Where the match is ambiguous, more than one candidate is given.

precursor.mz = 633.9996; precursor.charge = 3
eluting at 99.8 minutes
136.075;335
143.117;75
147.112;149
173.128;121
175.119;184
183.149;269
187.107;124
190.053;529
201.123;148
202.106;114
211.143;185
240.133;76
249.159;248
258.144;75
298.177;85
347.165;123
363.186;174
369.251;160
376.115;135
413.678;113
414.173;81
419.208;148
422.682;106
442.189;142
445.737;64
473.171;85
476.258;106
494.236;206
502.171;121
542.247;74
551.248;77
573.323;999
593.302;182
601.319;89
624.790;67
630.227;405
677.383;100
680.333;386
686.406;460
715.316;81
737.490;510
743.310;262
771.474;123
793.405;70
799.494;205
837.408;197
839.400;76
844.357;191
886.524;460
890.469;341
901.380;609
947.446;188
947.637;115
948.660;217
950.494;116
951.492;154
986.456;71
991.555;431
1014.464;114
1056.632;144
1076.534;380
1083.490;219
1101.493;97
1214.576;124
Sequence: C(cam)RSDQ(-nh3)LTGLSLLPLSEK
Estimated probability: 45%
Runners-up: nothing close
Annotation: 147.112 -> y1 | 173.128 -> LS-CO internal | 183.149 -> LP-CO internal | 201.123 -> LS internal | 211.143 -> LP internal | 258.144 -> y2-H2O | 298.177 -> PLS internal | 363.186 -> y3 | 413.678 -> b7-H2O²⁺ | 414.173 -> b7-NH3²⁺ | 422.682 -> b7²⁺ | 442.189 -> b8-H2O²⁺ | 502.171 -> b4-NH3 | 542.247 -> b10-H2O²⁺ | 551.248 -> b10²⁺ | 573.323 -> y5 | 630.227 -> b5 | 686.406 -> y6 | 715.316 -> a6 | 743.310 -> b6 | 799.494 -> y7 | 844.357 -> b7 | 886.524 -> y8 | 901.380 -> b8 | 950.494 -> p²⁺ | 1014.464 -> b9 | 1056.632 -> y10 | 1083.490 -> b10-H2O | 1101.493 -> b10 | 1214.576 -> b11

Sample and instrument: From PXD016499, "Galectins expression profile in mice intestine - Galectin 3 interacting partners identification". Sample from Mus musculus. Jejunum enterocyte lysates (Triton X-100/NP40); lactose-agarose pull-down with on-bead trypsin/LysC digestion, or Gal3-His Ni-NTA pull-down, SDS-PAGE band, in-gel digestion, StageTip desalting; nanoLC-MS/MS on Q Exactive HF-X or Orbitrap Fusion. Experimental condition: strain: C57BL/6; material: jejunum enterocytes. Protein cleavage by trypsin. Spectra were acquired by HCD fragmentation.